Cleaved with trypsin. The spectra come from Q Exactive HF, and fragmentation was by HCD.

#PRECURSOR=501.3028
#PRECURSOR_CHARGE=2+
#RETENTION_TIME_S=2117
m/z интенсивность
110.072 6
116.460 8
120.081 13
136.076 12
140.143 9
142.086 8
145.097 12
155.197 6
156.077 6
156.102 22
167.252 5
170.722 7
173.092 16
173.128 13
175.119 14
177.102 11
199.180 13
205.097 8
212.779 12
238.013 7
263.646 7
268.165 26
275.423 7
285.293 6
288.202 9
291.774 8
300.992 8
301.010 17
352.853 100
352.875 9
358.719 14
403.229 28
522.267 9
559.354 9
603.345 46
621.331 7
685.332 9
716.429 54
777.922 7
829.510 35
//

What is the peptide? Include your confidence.
1. ATLLK(lac)VER (prob. 0.90)

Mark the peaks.
145.097 is a2 | 173.092 is b2 | 175.119 is y1 | 268.165 is b3-H2O | 358.719 is y5^2+ | 403.229 is y3 | 603.345 is y4 | 716.429 is y5 | 829.510 is y6